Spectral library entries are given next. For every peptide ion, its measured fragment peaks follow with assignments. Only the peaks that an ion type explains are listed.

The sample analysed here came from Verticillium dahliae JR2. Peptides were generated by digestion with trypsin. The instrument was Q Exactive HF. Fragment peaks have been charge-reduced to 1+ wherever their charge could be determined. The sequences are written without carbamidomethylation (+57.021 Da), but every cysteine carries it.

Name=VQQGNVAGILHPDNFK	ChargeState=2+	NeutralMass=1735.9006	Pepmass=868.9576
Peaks
129.103,"91" "y1-H2O"; 147.113,"63" "y1"; 211.107,"98" "b2-NH3"; 228.134,"339" "b2"; 257.123,"54" "internal QQ"
300.131,"91" "internal QGN"; 327.130,"55" "internal PDN"; 356.192,"81" "b3"; 399.198,"65" "internal QGNV"; 408.225,"94" "y3"
474.197,"67" "internal PDNF"; 510.231,"245" "b5-NH3"; 523.250,"70" "y4"; 527.253,"68" "b5"; 603.278,"59" "y5-NH3"
620.304,"999" "y5"; 626.323,"64" "b6"; 739.352,"107" "y6-H2O"; 757.365,"234" "y6"; 810.912,"54" "y15-NH3^2"
983.516,"80" "y8"; 1040.554,"424" "y9"; 1111.589,"617" "y10"; 1117.610,"92" "b11"; 1210.659,"100" "y11"
1324.722,"83" "y12"; 1381.722,"353" "y13"; 1491.765,"138" "y14-H2O"; 1509.776,"110" "y14"
Certainty: very strong, 99%

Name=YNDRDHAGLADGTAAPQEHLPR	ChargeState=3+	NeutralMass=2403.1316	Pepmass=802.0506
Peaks
175.120,"29" "y1"; 272.172,"91" "y2"; 385.257,"34" "y3"; 436.686,"32" "b7^2"; 474.262,"21" "y8^2"
521.742,"80" "b9^2"; 522.316,"77" "y4"; 557.260,"64" "b10^2"; 651.362,"49" "y5"; 684.805,"146" "b13-H2O^2"
720.321,"67" "b14-H2O^2"; 764.848,"59" "b15^2"; 872.365,"43" "b7"; 876.470,"999" "y7"; 929.386,"221" "b8"
947.506,"223" "y8"; 1014.475,"153" "a9"; 1018.543,"174" "y9"; 1042.466,"38" "b9"; 1113.494,"23" "b10"
1119.586,"47" "y10"; 1176.609,"132" "y11"; 1228.532,"215" "b11"; 1285.555,"98" "b12"; 1291.641,"99" "y12"
1358.607,"27" "a13"; 1362.686,"51" "y13"; 1369.592,"80" "b13-NH3"; 1386.604,"100" "b13"; 1440.623,"55" "b14-NH3"
1457.633,"110" "b14"; 1528.672,"47" "b15"; 2404.133,"204" "prec"
Certainty: very strong, 99%

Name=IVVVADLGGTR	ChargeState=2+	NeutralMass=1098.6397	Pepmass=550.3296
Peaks
86.097,"737" "imm. L/I"; 158.093,"33" "y1-NH3"; 171.149,"298" "internal VV-CO"; 175.120,"168" "y1"; 185.165,"984" "a2"
199.144,"162" "internal VV"; 213.160,"902" "b2"; 270.180,"30" "internal VVA"; 312.228,"241" "b3"; 373.183,"33" "y4-NH3"
390.208,"127" "y4"; 503.294,"510" "y5"; 618.322,"255" "y6"; 689.357,"801" "y7"; 788.427,"632" "y8"
887.497,"999" "y9"; 986.556,"89" "y10"
Certainty: very strong, 99%